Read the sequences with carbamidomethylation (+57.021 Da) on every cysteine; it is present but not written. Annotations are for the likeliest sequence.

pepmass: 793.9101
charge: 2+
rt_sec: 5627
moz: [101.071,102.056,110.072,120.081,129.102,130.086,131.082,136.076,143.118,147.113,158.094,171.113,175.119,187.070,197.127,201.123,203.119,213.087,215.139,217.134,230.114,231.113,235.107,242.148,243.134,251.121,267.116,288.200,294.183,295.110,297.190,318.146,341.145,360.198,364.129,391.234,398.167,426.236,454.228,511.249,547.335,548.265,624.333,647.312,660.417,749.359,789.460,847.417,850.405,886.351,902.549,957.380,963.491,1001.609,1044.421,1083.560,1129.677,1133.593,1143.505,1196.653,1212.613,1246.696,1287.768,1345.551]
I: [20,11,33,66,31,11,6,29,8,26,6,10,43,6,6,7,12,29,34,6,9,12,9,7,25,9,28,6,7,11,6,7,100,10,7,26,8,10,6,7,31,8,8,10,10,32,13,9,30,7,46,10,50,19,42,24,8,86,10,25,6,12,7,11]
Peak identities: 101.071 immonium Q, 102.056 immonium E, 136.076 immonium Y, 158.094 y1-NH3, 175.119 y1, 213.087 b2, 341.145 b3, 360.198 y3, 426.236 a4, 454.228 b4, 511.249 b5, 624.333 b6, 749.359 y6, 850.405 y7, 963.491 y8, 1133.593 y10
Proposed peptide: PDQIGIITPYEGQR, probability 99%
Molecular formula: C70H111N19O23; Calculated monoisotopic mass: 1585.8100 Da; Precursor mass error: -2.8 ppm; Share of listed intensity explained: 39%; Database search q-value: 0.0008; Protein match: Regulator of nonsense transcripts 1 (UPF1, Q92900); Protein positions: 798-811; Protein's organism: Homo sapiens; Observed mass: 1585.806 Da; Order taken from the database: P1-D2, P9-E11, G12-Q13

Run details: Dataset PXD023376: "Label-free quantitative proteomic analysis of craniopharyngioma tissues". Sample species: Homo sapiens. Conditions of this sample: material: tumor tissue; clinical group: adamantinomatous craniopharyngioma. Peptides were generated by digestion with trypsin. Tandem mass spectra were obtained on Q Exactive Plus by means of HCD fragmentation.